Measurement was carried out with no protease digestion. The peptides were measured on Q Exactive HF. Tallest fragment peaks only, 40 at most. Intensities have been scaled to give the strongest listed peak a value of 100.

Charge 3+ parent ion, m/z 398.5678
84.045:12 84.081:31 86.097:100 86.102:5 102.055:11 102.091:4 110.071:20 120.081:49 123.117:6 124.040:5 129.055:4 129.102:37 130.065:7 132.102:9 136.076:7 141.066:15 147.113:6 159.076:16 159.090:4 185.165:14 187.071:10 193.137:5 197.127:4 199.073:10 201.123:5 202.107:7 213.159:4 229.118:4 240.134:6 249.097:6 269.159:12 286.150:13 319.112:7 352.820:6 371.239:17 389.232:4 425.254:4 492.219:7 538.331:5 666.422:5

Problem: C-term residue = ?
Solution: L/I = leucine or isoleucine.

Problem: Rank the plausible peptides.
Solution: GEIVEKIGVHL
ID confidence: 99%

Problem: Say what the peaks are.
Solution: 132.102 is y1, 269.159 is y2, 425.254 is y4, 538.331 is y5, 666.422 is y6, 187.071 is b2, 389.232 is y7-H2O^2+, 159.076 is a2, 84.045 is imm(E-H2O), 84.081 is imm(K-NH3), 86.097 is imm(L/I), 102.055 is imm(E), 110.071 is imm(H)

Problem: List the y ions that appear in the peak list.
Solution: y1, y2, y4, y5 and y6.

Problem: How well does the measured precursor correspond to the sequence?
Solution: Taking 398.5678 as the calculated m/z, the error equals 0.0 ppm.

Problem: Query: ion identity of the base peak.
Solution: The ion at m/z 86.097 is imm(L/I), corresponding to the immonium ion of leucine or isoleucine.

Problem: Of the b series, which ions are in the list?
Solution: b2.